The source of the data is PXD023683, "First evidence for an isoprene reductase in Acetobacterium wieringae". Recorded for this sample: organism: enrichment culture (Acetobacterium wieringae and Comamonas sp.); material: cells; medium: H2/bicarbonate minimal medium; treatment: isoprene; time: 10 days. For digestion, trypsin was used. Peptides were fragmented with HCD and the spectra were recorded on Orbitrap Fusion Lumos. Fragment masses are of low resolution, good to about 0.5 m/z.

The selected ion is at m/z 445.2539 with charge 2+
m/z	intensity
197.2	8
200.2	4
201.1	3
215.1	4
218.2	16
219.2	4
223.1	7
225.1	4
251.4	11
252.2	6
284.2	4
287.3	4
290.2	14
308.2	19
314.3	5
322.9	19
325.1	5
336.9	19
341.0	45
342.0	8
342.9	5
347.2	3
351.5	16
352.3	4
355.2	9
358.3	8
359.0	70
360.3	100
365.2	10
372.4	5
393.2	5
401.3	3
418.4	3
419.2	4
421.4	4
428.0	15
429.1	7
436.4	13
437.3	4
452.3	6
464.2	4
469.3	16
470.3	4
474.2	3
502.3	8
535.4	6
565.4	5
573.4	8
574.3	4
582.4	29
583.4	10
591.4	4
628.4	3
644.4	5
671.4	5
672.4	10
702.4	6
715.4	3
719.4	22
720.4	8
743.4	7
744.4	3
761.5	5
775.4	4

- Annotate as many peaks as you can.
  * 218.2 = y2 +AK
* 355.2 = y3 +H
* 469.3 = y4 +N
* 582.4 = y5 +L
* 719.4 = y6 +H
* 360.3 = y6++
* 308.2 = b3 +GIH
* 421.4 = b4 +L
* 535.4 = b5 +N
* 672.4 = b6 +H
* 336.9 = b6++
* 743.4 = b7 +A
* 200.2 = y2-H2O
* 452.3 = y4-NH3
* 565.4 = y5-NH3
* 702.4 = y6-NH3
* 290.2 = b3-H2O
* 644.4 = a6
* 715.4 = a7
* 436.4 = precursor-H2O++
* 470.3 = y4 iso1
* 583.4 = y5 iso1
* 720.4 = y6 iso1
* 744.4 = b7 iso1

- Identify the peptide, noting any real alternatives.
  GIHLNHAK 0.99